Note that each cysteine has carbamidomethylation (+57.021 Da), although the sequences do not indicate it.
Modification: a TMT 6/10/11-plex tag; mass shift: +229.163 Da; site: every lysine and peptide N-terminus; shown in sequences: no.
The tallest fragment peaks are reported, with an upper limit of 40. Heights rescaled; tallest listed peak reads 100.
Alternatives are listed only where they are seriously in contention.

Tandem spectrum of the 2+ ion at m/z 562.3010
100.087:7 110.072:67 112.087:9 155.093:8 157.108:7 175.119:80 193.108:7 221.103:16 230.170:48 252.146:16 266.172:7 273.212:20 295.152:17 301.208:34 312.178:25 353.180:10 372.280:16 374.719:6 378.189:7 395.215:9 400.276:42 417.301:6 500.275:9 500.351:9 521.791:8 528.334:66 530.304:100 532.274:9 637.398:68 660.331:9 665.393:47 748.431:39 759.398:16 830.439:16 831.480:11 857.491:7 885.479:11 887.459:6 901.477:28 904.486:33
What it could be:
1. AVQHM(+15.99)HR (99%)
Modified residues: oxidation on M5; Calculated mass: 1122.5919 Da; Mass error: -4.0 ppm; Bonds covered: 6 of 6; Protein's organism: Homo sapiens; Observed mass: 1122.587 Da; Residues the ladder does not order: none
What each peak is: 110.07 [Imm-H], 112.09 [Imm-R-17], 157.11 [y1-18], 175.12 [y1], 230.17 [intact tag], 273.21 [a1], 295.15 [y2-17], 301.21 [b1], 312.18 [y2], 372.28 [a2], 395.22 [y3-64], 400.28 [b2], 528.33 [b3], 530.30 [p-64^2], 532.27 [y4-64], 637.40 [a4], 660.33 [y5-64], 665.39 [b4], 748.43 [b5-64], 759.40 [y6-64]

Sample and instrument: Origin (species): Homo sapiens. Experimental condition: material: lysate mix of HEK293, K-562, HepG2 cells and placenta; method: kinobeads pull-down, TMT labelled. Protein digestion was performed with trypsin.